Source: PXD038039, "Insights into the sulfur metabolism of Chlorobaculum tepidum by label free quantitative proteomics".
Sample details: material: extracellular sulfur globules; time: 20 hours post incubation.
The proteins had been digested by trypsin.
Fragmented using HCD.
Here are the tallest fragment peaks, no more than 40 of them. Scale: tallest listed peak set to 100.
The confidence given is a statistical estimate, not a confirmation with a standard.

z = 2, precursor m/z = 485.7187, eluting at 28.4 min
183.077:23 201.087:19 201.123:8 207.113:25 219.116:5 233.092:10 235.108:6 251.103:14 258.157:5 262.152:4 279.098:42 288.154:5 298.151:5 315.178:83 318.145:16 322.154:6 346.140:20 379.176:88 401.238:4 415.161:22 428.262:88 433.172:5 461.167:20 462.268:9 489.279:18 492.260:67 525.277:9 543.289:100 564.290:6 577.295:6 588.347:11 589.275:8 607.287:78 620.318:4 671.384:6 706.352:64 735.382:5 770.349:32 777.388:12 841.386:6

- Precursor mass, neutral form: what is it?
  Multiplying (m/z − 1.00728) by 2 gives a neutral mass of 969.423 Da.

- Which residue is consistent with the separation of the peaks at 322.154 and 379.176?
  Here the gap is 57.022, a match for glycine (G) with its residue mass of 57.021.

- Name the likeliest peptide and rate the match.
  EAYDLGM[+15.9949]R [0.99]

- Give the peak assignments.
  183.077 = b2-H2O, 201.087 = b2, 258.157 = y2-CH4SO, 315.178 = y3-CH4SO, 322.154 = y2, 346.140 = b3-H2O, 379.176 = y3, 428.262 = y4-CH4SO, 433.172 = DLGM[+15.9949] internal, 461.167 = b4-H2O, 492.260 = y4, 543.289 = y5-CH4SO, 589.275 = y5-H2O, 607.287 = y5, 706.352 = y6-CH4SO, 770.349 = y6, 777.388 = y7-CH4SO, 841.386 = y7

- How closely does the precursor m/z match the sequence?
  The theoretical value, m/z 485.7186, yields a relative error of +0.3 ppm.

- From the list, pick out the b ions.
  b2.